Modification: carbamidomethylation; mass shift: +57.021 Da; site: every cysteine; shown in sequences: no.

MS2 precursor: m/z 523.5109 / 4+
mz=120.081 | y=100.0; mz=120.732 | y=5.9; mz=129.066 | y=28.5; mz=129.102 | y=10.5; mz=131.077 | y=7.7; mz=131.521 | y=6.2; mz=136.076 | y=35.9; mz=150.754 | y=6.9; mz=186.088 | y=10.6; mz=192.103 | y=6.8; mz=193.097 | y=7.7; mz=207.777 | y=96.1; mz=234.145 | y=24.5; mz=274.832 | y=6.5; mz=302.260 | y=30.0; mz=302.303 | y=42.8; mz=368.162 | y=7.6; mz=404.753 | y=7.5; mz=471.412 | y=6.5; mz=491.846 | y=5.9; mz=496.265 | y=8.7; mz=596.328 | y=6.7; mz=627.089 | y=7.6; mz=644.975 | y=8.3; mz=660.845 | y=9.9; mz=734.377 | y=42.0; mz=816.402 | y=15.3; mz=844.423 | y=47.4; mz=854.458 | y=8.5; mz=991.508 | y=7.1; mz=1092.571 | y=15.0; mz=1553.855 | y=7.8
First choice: GAGAFGYFEVTHDITKYSK
Probability: 99%
Modifications: none
Molecular formula: C97H139N23O29
Monoisotopic mass: 2090.0109 Da
Error: +1.7 ppm
Bonds covered: 10 of 18
Neutral mass: 2090.014 Da
Residues the ladder does not order: G1-A2, A4-F5, G6-Y7, D13-Y17, S18-K19
Identified fragments: y2 at 234.15, y7 at 854.46, y8^2+ at 496.27, y9 at 1092.57, y10^2+ at 596.33, y11^2+ at 660.85, y12^2+ at 734.38, y14^2+ at 844.42, b2 at 129.07, b3 at 186.09, y1-H2O at 129.10, int FGY at 368.16, imm. F at 120.08, imm. Y at 136.08

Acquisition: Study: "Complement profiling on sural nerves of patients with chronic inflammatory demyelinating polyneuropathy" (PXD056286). The sample was taken from Homo sapiens. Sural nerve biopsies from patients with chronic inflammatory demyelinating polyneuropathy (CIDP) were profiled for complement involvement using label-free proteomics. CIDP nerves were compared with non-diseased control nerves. Conditions of this sample: material: sural nerve. Peptides were generated by digestion with trypsin. How were the spectra acquired? On Q Exactive HF, using HCD.